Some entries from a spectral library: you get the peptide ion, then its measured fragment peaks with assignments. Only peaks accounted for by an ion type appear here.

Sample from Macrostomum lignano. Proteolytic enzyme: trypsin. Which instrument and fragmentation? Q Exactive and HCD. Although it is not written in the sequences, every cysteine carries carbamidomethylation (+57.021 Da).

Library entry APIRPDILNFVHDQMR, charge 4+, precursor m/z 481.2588
110.072,60.2 <Imm-H>
120.081,100.0 <Imm-F>
141.102,18.6 <a2>
158.092,7.3 <y1-NH3>
169.097,10.5 <b2>
175.119,24.3 <y1>
228.134,4.6 <int(LN)>
234.123,8.0 <int(NF-CO)>
253.094,8.3 <int(HD)>
262.119,4.6 <int(NF)>
306.159,4.4 <y2>
343.656,31.0 <y5++>
393.190,4.2 <y6++>
434.218,22.4 <y3>
463.496,4.9 <y15++++>
463.746,7.9 <y15++++ isotope>
549.247,21.1 <y4>
579.324,16.5 <int(PIRPD)>
585.310,7.3 <y14+++>
650.360,4.6 <b6>
686.305,26.2 <y5>
692.408,11.5 <int(PIRPDI)>
785.370,7.5 <y6>
932.440,4.1 <y7>
ID confidence: 0.99

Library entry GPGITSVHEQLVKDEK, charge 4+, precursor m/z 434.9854
101.072,11.3 <Imm-Q>
102.055,8.2 <Imm-E>
110.072,47.3 <Imm-H>
127.087,100.0 <a2>
129.102,92.3 <y1-H2O>
130.086,17.7 <y1-NH3>
147.113,24.5 <y1>
155.082,40.4 <b2>
212.103,12.7 <b3>
258.145,45.3 <y2-H2O>
276.156,37.5 <y2>
391.183,20.7 <y3>
420.730,8.5 <y15++++>
420.981,6.9 <y15++++ isotope>
425.215,7.2 <int(TSVH)>
508.252,6.5 <int(HEQL)>
519.278,22.1 <y4>
563.299,29.4 <y9++>
594.325,7.8 <b7-H2O>
612.834,6.1 <y10++>
618.346,10.3 <y5>
656.349,12.0 <y11++>
706.873,37.3 <y12++>
988.531,11.4 <y8>
ID confidence: 0.99

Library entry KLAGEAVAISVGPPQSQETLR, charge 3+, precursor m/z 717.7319
101.072,20.6 <Imm-Q>
102.056,14.7 <Imm-E>
175.119,58.7 <y1>
226.119,13.2 <int(SVG-H2O)>
242.150,13.0 <int(LAG)>
244.128,15.4 <int(SVG)>
254.150,13.4 <int(VGP)>
479.752,30.3 <y8++>
528.278,100.0 <y9++>
570.325,12.0 <b6>
669.394,24.6 <b7>
733.391,20.0 <y6>
740.430,38.3 <b8>
853.517,17.1 <b9>
861.441,18.2 <y7>
922.537,13.1 <b10-H2O>
940.549,16.0 <b10>
958.496,74.7 <y8>
1055.549,60.2 <y9>
1112.570,52.6 <y10>
ID confidence: 0.99